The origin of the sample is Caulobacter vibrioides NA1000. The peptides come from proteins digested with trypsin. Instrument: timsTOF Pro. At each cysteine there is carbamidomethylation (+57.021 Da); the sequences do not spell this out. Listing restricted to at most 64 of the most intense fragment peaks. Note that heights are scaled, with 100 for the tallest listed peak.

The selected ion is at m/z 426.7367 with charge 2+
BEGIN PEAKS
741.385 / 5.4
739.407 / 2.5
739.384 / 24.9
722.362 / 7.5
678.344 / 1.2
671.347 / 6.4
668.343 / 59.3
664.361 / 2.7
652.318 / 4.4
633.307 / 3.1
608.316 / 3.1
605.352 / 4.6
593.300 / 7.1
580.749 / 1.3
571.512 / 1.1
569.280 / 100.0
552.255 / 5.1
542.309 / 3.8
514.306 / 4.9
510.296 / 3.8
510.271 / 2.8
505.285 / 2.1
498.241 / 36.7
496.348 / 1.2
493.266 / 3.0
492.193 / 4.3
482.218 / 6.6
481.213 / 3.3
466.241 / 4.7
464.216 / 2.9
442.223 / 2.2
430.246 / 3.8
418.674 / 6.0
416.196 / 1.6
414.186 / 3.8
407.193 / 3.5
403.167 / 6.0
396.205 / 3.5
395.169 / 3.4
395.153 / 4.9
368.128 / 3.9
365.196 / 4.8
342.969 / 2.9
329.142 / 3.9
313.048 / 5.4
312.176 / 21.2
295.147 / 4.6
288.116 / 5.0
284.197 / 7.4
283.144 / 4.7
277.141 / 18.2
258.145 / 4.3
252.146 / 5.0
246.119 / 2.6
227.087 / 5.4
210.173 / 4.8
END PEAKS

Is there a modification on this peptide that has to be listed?
No, there is none to report.

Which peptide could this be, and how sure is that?
LAVAGEHR (0.99)

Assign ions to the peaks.
312.176 (y2+ +HR), 498.241 (y4+ +GE), 569.280 (y5+ +A), 668.343 (y6+ +V), 739.384 (y7+ +A), 284.197 (b3+ +LAV), 295.147 (y2-NH3+), 481.213 (y4-NH3+), 552.255 (y5-NH3+), 722.362 (y7-NH3+), 395.169 (internal AGEH)